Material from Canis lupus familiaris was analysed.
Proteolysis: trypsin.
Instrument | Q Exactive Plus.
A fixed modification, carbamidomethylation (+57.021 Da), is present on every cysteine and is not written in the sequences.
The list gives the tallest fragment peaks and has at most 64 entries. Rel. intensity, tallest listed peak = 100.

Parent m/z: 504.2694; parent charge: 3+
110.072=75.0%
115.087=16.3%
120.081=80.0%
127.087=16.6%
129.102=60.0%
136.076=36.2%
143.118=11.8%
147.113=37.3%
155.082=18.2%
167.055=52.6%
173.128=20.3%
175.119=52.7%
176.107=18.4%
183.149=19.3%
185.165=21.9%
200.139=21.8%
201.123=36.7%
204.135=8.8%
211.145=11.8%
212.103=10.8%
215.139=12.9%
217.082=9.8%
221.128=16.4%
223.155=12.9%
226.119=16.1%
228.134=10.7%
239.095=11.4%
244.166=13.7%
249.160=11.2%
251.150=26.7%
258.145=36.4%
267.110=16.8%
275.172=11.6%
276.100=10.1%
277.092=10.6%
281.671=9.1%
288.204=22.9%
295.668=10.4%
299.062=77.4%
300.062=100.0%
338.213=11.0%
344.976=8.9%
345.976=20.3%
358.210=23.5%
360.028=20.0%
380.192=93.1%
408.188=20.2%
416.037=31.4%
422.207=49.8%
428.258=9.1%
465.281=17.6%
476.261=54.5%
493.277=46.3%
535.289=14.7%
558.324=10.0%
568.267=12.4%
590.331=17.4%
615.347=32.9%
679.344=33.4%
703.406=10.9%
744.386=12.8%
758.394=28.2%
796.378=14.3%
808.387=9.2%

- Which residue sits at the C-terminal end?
  K, lysine.

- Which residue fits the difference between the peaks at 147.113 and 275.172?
  A residue mass of 128.059, that of glutamine (Q), matches the observed gap of 128.059.

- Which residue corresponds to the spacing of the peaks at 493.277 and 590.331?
  Delta = 97.054; match: proline (P) (residue mass 97.053).

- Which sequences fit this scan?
  IEHLPLEGSIM[+15.9949]QK
Certainty: near certain

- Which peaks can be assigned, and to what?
  110.072: imm(H)
129.102: y1-H2O
147.113: y1
215.139: a2
258.145: y2-NH3
275.172: y2
295.668: b5++
358.210: y3-CH4SO
380.192: b3
422.207: y3
465.281: a4
493.277: b4
535.289: y4
558.324: y5-CH4SO
590.331: b5
615.347: y6-CH4SO
679.344: y6
744.386: y7-CH4SO
808.387: y7

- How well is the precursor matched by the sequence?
  Error in ppm: +0.2 (calculated m/z 504.2693).